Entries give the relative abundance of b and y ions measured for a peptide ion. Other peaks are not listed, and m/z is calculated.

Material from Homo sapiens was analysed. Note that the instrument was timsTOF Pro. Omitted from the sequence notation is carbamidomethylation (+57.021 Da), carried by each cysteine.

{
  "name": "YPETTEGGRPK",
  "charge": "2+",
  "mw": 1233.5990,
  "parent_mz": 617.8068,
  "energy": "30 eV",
  "msms": {"457.288": [100, "y4"], "491.214": [84, "b4"], "643.352": [29, "y6"], "721.304": [90, "b6"], "744.400": [88, "y7"], "845.448": [86, "y8"], "974.490": [81, "y9"]}
}

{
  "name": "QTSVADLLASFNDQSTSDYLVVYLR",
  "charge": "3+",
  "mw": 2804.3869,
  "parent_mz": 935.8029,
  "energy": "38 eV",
  "msms": {"288.203": [100, "y2"], "416.214": [95, "b4"], "451.266": [58, "y3"], "487.251": [52, "b5"], "550.335": [86, "y4"], "602.278": [29, "b6"], "649.403": [49, "y5"], "762.487": [38, "y6"], "828.446": [74, "b8"], "836.912": [62, "y14++"], "899.483": [55, "b9"], "910.447": [70, "y15++"], "925.551": [12, "y7"], "986.515": [35, "b10"], "989.481": [13, "y17++"], "1040.578": [6, "y8"], "1046.023": [70, "y18++"], "1127.609": [28, "y9"], "1228.657": [15, "y10"], "1247.627": [14, "b12"], "1315.689": [17, "y11"], "1443.748": [39, "y12"]}
}

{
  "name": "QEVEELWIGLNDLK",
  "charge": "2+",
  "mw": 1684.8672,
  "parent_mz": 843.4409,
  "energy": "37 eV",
  "msms": {"258.108": [44, "b2"], "357.177": [53, "b3"], "375.224": [50, "y3"], "486.219": [37, "b4"], "489.267": [70, "y4"], "602.351": [51, "y5"], "615.262": [100, "b5"], "659.372": [34, "y6"], "728.346": [33, "b6"], "772.456": [39, "y7"], "914.425": [13, "b7"], "958.536": [49, "y8"], "1027.510": [26, "b8"], "1071.620": [37, "y9"], "1200.662": [34, "y10"], "1329.705": [26, "y11"], "1428.773": [25, "y12"]}
}

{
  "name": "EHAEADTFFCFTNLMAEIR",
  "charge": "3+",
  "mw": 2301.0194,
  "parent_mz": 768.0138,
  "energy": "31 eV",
  "msms": {"451.188": [29, "b8++"], "474.253": [56, "y8++"], "488.283": [33, "y4"], "524.722": [38, "b9++"], "538.226": [9, "b5"], "619.323": [26, "y5"], "627.802": [40, "y10++"], "678.272": [100, "b11++"], "732.407": [42, "y6"], "754.300": [53, "b7"], "842.359": [22, "b14++"], "846.450": [7, "y7"], "901.369": [35, "b8"], "947.498": [24, "y8"], "1048.437": [12, "b9"], "1094.566": [24, "y9"], "1254.597": [21, "y10"]}
}

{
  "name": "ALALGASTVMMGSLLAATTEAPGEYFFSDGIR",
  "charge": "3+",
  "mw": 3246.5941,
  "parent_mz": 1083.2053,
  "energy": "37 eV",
  "msms": {"256.166": [71, "b3"], "345.224": [23, "y3"], "426.271": [100, "b5"], "497.308": [18, "b6"], "547.283": [49, "y5"], "584.340": [28, "b7"], "595.777": [75, "y10++"], "644.304": [65, "y11++"], "679.822": [38, "y12++"], "694.352": [42, "y6"], "744.344": [50, "y13++"], "784.456": [33, "b9"], "845.391": [55, "y15++"], "915.497": [6, "b10"], "1046.537": [26, "b11"], "1190.591": [23, "b13"], "1282.114": [60, "y24++"], "1287.600": [5, "y11"], "1358.638": [12, "y12"], "1376.154": [41, "y26++"], "1487.680": [5, "y13"]}
}

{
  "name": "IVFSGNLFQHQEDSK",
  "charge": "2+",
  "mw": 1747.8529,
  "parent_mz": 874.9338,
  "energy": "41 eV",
  "msms": {"478.214": [74, "y4"], "606.273": [79, "y5"], "618.325": [100, "b6"], "743.332": [95, "y6"], "871.390": [78, "y7"], "878.477": [81, "b8"], "1018.459": [69, "y8"], "1143.595": [15, "b10"], "1245.586": [86, "y10"], "1302.607": [59, "y11"], "1389.639": [84, "y12"]}
}

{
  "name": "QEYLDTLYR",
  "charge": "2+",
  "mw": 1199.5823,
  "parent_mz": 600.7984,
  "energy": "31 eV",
  "msms": {"258.108": [23, "b2"], "338.182": [48, "y2"], "421.172": [22, "b3"], "451.266": [31, "y3"], "534.256": [27, "b4"], "552.314": [30, "y4"], "667.341": [100, "y5"], "780.425": [35, "y6"], "863.415": [14, "b7"], "943.488": [54, "y7"], "1026.478": [3, "b8"], "1072.531": [16, "y8"]}
}

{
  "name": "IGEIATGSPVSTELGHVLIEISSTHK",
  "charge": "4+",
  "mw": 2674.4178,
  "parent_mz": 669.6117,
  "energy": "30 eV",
  "msms": {"300.155": [54, "b3"], "413.239": [35, "b4"], "484.277": [68, "b5"], "559.283": [40, "y5"], "585.324": [28, "b6"], "642.346": [25, "b7"], "672.367": [100, "y6"], "717.409": [87, "y13++"], "729.378": [52, "b8"], "781.930": [59, "y14++"], "801.410": [14, "y7"], "832.454": [72, "y15++"], "875.970": [50, "y16++"], "914.494": [54, "y8"], "925.499": [60, "b10"], "925.505": [27, "y17++"], "974.031": [70, "y18++"], "1027.578": [54, "y9"], "1046.058": [36, "y20++"], "1126.647": [61, "y10"], "1132.100": [65, "y22++"]}
}

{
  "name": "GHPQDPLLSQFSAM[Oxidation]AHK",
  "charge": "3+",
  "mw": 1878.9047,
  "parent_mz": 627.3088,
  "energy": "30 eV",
  "msms": {"355.209": [35, "y3"], "429.727": [62, "b8++"], "473.243": [100, "b9++"], "502.244": [62, "y4"], "511.740": [70, "y9++"], "535.226": [37, "b5"], "573.281": [63, "y5"], "632.279": [59, "b6"], "660.313": [61, "y6"], "730.864": [6, "y13++"], "745.363": [40, "b7"], "807.382": [43, "y7"], "843.419": [54, "y15++"], "858.447": [50, "b8"], "935.440": [29, "y8"], "1022.472": [45, "y9"], "1135.556": [23, "y10"]}
}

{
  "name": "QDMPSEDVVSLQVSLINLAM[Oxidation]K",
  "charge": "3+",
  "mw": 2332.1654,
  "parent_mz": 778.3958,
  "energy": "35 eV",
  "msms": {"294.148": [100, "y2"], "365.185": [96, "y3"], "559.218": [34, "b5"], "592.312": [42, "y5"], "688.261": [42, "b6"], "705.396": [48, "y6"], "803.288": [89, "b7"], "902.356": [40, "b8"], "1004.581": [30, "y9"], "1132.639": [16, "y10"]}
}